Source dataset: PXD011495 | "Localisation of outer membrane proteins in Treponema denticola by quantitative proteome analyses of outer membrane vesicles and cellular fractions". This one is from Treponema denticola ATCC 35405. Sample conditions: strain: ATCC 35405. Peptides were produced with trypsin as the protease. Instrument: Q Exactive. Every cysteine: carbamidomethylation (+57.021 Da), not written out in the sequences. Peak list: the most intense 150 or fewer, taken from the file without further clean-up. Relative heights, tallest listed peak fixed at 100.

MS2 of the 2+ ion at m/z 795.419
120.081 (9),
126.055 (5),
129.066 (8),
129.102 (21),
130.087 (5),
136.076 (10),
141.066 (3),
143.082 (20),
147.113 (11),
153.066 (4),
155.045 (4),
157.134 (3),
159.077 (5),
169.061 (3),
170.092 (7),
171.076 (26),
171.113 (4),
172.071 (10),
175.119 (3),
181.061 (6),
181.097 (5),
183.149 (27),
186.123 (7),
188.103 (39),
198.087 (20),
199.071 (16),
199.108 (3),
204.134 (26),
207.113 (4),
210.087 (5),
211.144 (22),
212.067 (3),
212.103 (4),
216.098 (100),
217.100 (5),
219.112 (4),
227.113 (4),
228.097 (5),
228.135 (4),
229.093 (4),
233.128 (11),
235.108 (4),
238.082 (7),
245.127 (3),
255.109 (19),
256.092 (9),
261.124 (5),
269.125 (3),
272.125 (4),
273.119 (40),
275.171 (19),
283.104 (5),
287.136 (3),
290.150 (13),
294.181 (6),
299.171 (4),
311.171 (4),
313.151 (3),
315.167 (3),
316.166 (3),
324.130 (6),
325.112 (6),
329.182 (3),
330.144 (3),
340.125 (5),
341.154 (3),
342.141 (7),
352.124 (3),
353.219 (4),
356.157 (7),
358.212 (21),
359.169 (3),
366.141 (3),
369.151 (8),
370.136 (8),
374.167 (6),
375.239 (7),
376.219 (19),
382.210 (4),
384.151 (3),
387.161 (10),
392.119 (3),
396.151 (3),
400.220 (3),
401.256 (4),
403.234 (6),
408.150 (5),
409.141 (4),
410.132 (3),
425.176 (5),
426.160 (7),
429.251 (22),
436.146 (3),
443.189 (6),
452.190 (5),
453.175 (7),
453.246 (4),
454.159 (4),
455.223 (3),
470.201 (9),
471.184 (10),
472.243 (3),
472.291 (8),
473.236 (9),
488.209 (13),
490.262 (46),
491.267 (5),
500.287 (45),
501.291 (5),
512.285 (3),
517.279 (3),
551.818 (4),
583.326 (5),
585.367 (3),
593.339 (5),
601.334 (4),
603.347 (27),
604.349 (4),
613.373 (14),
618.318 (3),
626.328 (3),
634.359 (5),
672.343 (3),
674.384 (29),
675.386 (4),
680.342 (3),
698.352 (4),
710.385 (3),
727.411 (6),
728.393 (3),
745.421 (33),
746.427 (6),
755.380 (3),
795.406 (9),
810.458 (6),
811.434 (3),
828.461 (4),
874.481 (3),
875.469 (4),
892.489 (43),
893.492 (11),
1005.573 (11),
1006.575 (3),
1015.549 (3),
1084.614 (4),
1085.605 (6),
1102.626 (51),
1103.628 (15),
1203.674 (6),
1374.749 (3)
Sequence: NTGNTPIFAAINTAGK (99%)
Theoretical neutral mass: 1588.8209 Da
Explained intensity: 75%
Bond coverage: 14 of 15
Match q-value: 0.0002
Protein's organism: Treponema denticola
Observed mass: 1588.823 Da
Stretches of unproven order: N1-T2
Marked peaks: 120.081 = F immonium, 129.066 = internal AG, 129.102 = y1-H2O, 130.087 = y1-NH3, 141.066 = internal TG-H2O, 143.082 = internal AA, 147.113 = y1, 159.077 = internal TG, 171.113 = internal TP-CO, 172.071 = internal GN, 181.097 = internal TP-H2O, 183.149 = internal PI-CO, 186.123 = y2-H2O, 188.103 = a2, 198.087 = b2-H2O, 199.071 = b2-NH3, 199.108 = internal TP, 204.134 = y2, 211.144 = internal PI, 216.098 = b2, 217.100 = b2 iso1, 219.112 = internal FA, 228.135 = internal IN, 245.127 = a3, 255.109 = b3-H2O, 256.092 = b3-NH3, 269.125 = internal NTA-H2O, 273.119 = b3, 275.171 = y3, 287.136 = internal NTA, 290.150 = internal FAA, 299.171 = internal AIN, 311.171 = internal INT-H2O, 313.151 = internal NTP, 329.182 = internal INT, 358.212 = y4-H2O, 359.169 = a4, 369.151 = b4-H2O, 370.136 = b4-NH3, 374.167 = internal TGNT, 376.219 = y4, 387.161 = b4, 400.220 = internal AINT, 403.234 = internal IFAA, 429.251 = internal PIFA, 470.201 = b5-H2O, 471.184 = b5-NH3, 473.236 = y5-NH3, 488.209 = b5, 490.262 = y5, 491.267 = y5 iso1, 500.287 = internal PIFAA, 501.291 = internal PIFAA iso1, 551.818 = y11^2, 593.339 = y12-H2O^2, 603.347 = y6, 604.349 = y6 iso1, 613.373 = internal PIFAAI, 674.384 = y7, 675.386 = y7 iso1, 680.342 = b7-H2O, 698.352 = b7, 727.411 = y8-H2O, 728.393 = y8-NH3, 745.421 = y8, 746.427 = y8 iso1, 874.481 = y9-H2O, 875.469 = y9-NH3, 892.489 = y9, 893.492 = y9 iso1, 1005.573 = y10, 1006.575 = y10 iso1, 1084.614 = y11-H2O, 1085.605 = y11-NH3, 1102.626 = y11, 1103.628 = y11 iso1, 1203.674 = y12, 1374.749 = y14